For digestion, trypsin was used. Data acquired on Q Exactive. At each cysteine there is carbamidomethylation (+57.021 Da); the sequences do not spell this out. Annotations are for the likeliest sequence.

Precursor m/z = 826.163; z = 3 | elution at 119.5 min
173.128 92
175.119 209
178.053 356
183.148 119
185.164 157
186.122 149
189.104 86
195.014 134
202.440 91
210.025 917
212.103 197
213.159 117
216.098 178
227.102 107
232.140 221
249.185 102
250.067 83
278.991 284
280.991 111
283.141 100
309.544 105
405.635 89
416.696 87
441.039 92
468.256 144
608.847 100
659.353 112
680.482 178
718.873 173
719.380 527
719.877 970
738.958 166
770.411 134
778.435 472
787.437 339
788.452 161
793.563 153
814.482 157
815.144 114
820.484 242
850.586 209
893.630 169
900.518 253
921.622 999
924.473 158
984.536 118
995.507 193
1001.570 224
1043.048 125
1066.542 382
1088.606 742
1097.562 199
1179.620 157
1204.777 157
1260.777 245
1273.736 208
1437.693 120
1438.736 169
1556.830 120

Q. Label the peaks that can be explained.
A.
m/z 175.119: y1
m/z 232.140: y2
m/z 787.437: y7
m/z 900.518: y8
m/z 1001.570: y9
m/z 1088.606: y10
m/z 608.847: y11++
m/z 778.435: y15++
m/z 213.159: b2
m/z 680.482: b6
m/z 793.563: b7
m/z 850.586: b8
m/z 921.622: b9
m/z 1260.777: b13
m/z 770.411: y7-NH3
m/z 984.536: y9-NH3
m/z 185.164: a2
m/z 893.630: a9
m/z 820.484: precursor-NH3+++
m/z 186.122: internal GK
m/z 212.103: internal PN
m/z 283.141: internal APN
m/z 468.256: internal PNAGK

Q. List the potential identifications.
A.
  VLRVVLLGAPNAGKSTLSNQLLGR	0.99

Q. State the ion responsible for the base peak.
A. What appears at m/z 921.622 is b9, namely the first 9 residues (VLRVVLLGA), charge 1+.